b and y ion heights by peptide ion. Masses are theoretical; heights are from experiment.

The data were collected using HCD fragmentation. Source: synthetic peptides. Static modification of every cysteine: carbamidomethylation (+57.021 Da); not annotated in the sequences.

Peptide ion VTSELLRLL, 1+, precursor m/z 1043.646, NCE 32
201.1234 ... 6 "b2"; 401.2871 ... 13 "y3"; 417.1980 ... 24 "b4"; 514.3712 ... 10 "y4"; 530.2820 ... 34 "b5";
627.4552 ... 53 "y5"; 643.3661 ... 17 "b6"; 799.4672 ... 100 "b7"; 843.5298 ... 10 "y7"; 912.5513 ... 30 "b8"

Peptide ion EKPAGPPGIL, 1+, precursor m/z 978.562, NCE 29
258.1448 ... 3 "b2"; 355.1976 ... 5 "b3"; 399.2602 ... 6 "y4"; 426.2347 ... 4 "b4"; 483.2562 ... 3 "b5";
496.3130 ... 99 "y5"; 553.3344 ... 33 "y6"; 580.3090 ... 5 "b6"; 624.3715 ... 3 "y7"; 721.4243 ... 100 "y8";
734.3832 ... 3 "b8"; 847.4672 ... 21 "b9"; 849.5193 ... 7 "y9"

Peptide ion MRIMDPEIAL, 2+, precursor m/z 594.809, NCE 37
132.1019 ... 19 "y1"; 203.1390 ... 19 "y2"; 288.1489 ... 3 "b2"; 324.1538 ... 2 "b5²⁺"; 372.6802 ... 2 "b6²⁺";
437.2015 ... 1 "b7²⁺"; 532.2734 ... 4 "b4"; 647.3004 ... 92 "b5"; 744.3531 ... 7 "b6"; 873.3957 ... 100 "b7";
986.4798 ... 8 "b8"; 1057.5168 ... 3 "b9"

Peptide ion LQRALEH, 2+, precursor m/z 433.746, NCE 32
156.0768 ... 100 "y1"; 242.1499 ... 3 "b2"; 285.1194 ... 6 "y2"; 377.2037 ... 2 "y6²⁺"; 398.2034 ... 2 "y3";
398.2510 ... 7 "b3"; 469.2881 ... 10 "b4"; 582.3722 ... 16 "b5"; 625.3416 ... 5 "y5"; 711.4148 ... 57 "b6";
753.4002 ... 9 "y6"

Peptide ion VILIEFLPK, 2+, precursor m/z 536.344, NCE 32
147.1128 ... 7 "y1"; 213.1598 ... 51 "b2"; 244.1656 ... 50 "y2"; 326.2438 ... 18 "b3"; 357.2496 ... 10 "y3";
504.3181 ... 13 "y4"; 633.3607 ... 23 "y5"; 746.4447 ... 27 "y6"; 859.5287 ... 100 "y7"; 972.6129 ... 8 "y8"

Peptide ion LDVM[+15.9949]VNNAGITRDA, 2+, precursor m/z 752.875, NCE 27
229.1183 ... 19 "b2"; 328.1867 ... 29 "b3"; 361.1830 ... 16 "y3"; 462.2307 ... 48 "y4"; 475.2221 ... 47 "b4";
574.2905 ... 19 "b5"; 575.3148 ... 12 "y5"; 589.2852 ... 17 "y11²⁺"; 632.3362 ... 56 "y6"; 638.8193 ... 23 "y12²⁺";
650.8375 ... 3 "b12²⁺"; 688.3334 ... 7 "b6"; 696.3328 ... 3 "y13²⁺"; 703.3734 ... 35 "y7"; 708.3510 ... 8 "b13²⁺";
802.3763 ... 5 "b7"; 817.4163 ... 32 "y8"; 873.4135 ... 8 "b8"; 930.4349 ... 3 "b9"; 931.4592 ... 100 "y9";
1030.5276 ... 68 "y10"; 1043.5190 ... 4 "b10"; 1177.5630 ... 26 "y11"; 1276.6315 ... 5 "y12"; 1391.6583 ... 4 "y13"

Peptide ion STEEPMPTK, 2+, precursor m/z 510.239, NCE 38
147.1128 ... 14 "y1"; 189.0870 ... 13 "b2"; 248.1605 ... 14 "y2"; 287.1569 ... 3 "y5²⁺"; 318.1296 ... 2 "b3";
345.2133 ... 100 "y3"; 476.2537 ... 11 "y4"; 573.3065 ... 33 "y5"; 702.3491 ... 6 "y6"; 831.3917 ... 9 "y7"

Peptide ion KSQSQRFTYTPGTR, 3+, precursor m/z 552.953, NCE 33
175.1190 ... 3 "y1"; 215.6241 ... 3 "y4²⁺"; 216.1343 ... 2 "b2"; 358.1959 ... 1 "b6²⁺"; 430.2408 ... 12 "y4";
482.2540 ... 1 "b8²⁺"; 531.2885 ... 4 "y5"; 549.7881 ... 2 "y9²⁺"; 563.7856 ... 1 "b9²⁺"; 613.8174 ... 2 "y10²⁺";
614.3094 ... 4 "b10²⁺"; 657.3335 ... 14 "y11²⁺"; 694.3519 ... 4 "y6"; 721.3628 ... 27 "y12²⁺"; 764.8788 ... 100 "y13²⁺";
795.3995 ... 2 "y7"; 942.4680 ... 2 "y8"

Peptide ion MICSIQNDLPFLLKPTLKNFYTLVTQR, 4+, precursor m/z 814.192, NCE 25
175.1190 ... 2 "y1"; 245.1318 ... 60 "b2"; 404.2252 ... 10 "y3"; 405.1625 ... 62 "b3"; 492.1945 ... 21 "b4";
503.2936 ... 12 "y4"; 605.2786 ... 14 "b5"; 616.3777 ... 10 "y5"; 635.3511 ... 2 "y10²⁺"; 717.4254 ... 19 "y6";
727.0928 ... 33 "y18³⁺"; 733.3372 ... 7 "b6"; 764.7875 ... 14 "y19³⁺"; 790.9434 ... 33 "y13²⁺"; 803.1298 ... 12 "y20³⁺";
841.1441 ... 33 "y21³⁺"; 854.9908 ... 12 "y14²⁺"; 880.4887 ... 17 "y7"; 883.8303 ... 88 "y22³⁺"; 911.5329 ... 10 "y15²⁺";
921.5250 ... 29 "y23³⁺"; 950.5356 ... 57 "y24³⁺"; 962.4070 ... 10 "b8"; 1003.8792 ... 100 "y25³⁺"; 1027.5571 ... 5 "y8";
1041.6091 ... 7 "y17²⁺"; 1075.4911 ... 5 "b9"; 1090.1355 ... 40 "y18²⁺"; 1141.6000 ... 7 "y9"; 1146.6776 ... 7 "y19²⁺";
1204.1910 ... 5 "y20²⁺"; 1261.2125 ... 7 "y21²⁺"; 1325.2418 ... 7 "y22²⁺"

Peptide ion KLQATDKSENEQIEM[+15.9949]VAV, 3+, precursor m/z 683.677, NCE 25
118.0863 ... 11 "y1"; 189.1234 ... 32 "y2"; 242.1863 ... 2 "b2"; 288.1918 ... 3 "y3"; 441.2820 ... 2 "b4";
622.8095 ... 3 "b11²⁺"; 657.3566 ... 3 "b6"; 686.8388 ... 18 "b12²⁺"; 743.3808 ... 35 "b13²⁺"; 807.9021 ... 38 "b14²⁺";
881.4198 ... 100 "b15²⁺"; 930.9540 ... 54 "b16²⁺"; 966.4726 ... 14 "b17²⁺"

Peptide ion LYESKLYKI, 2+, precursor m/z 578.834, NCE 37
132.1019 ... 22 "y1"; 260.1969 ... 54 "y2"; 277.1547 ... 67 "b2"; 376.2393 ... 3 "y6²⁺"; 406.1973 ... 12 "b3";
423.2602 ... 37 "y3"; 493.2293 ... 5 "b4"; 522.2922 ... 18 "y8²⁺"; 536.3442 ... 21 "y4"; 621.3243 ... 100 "b5";
664.4392 ... 14 "y5"; 734.4083 ... 24 "b6"; 751.4713 ... 40 "y6"; 880.5139 ... 61 "y7"; 897.4716 ... 8 "b7";
1025.5667 ... 4 "b8"; 1043.5771 ... 43 "y8"

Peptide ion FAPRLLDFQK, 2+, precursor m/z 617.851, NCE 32
147.1128 ... 37 "y1"; 219.1128 ... 17 "b2"; 275.1714 ... 8 "y2"; 407.2345 ... 4 "b7²⁺"; 422.2398 ... 32 "y3";
472.2667 ... 5 "b4"; 480.7687 ... 2 "b8²⁺"; 508.7980 ... 29 "y8²⁺"; 537.2667 ... 6 "y4"; 544.3166 ... 8 "y9²⁺";
585.3508 ... 4 "b5"; 650.3508 ... 2 "y5"; 698.4348 ... 12 "b6"; 763.4349 ... 2 "y6"; 813.4617 ... 100 "b7";
960.5302 ... 35 "b8"; 1016.5887 ... 17 "y8"; 1087.6259 ... 2 "y9"; 1088.5887 ... 30 "b9"

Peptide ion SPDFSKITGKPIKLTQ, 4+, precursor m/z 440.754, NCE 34
147.0764 ... 97 "y1"; 185.0921 ... 76 "b2"; 248.1241 ... 49 "y2"; 300.1190 ... 42 "b3"; 350.2236 ... 76 "y6²⁺";
361.2082 ... 5 "y3"; 414.2711 ... 6 "y7²⁺"; 447.1874 ... 31 "b4"; 487.6327 ... 8 "y13³⁺"; 489.3031 ... 61 "y4";
493.3057 ... 26 "y9²⁺"; 525.9750 ... 10 "y14³⁺"; 534.2195 ... 8 "b5"; 549.8477 ... 8 "y10²⁺"; 558.3259 ... 12 "y15³⁺";
602.3872 ... 29 "y5"; 613.8952 ... 4 "y11²⁺"; 657.4112 ... 11 "y12²⁺"; 662.3144 ... 12 "b6"; 699.4399 ... 100 "y6";
730.9454 ... 9 "y13²⁺"; 788.4589 ... 12 "y14²⁺"; 827.5349 ... 4 "y7"; 884.5564 ... 10 "y8"; 985.6041 ... 11 "y9";
1098.6881 ... 3 "y10"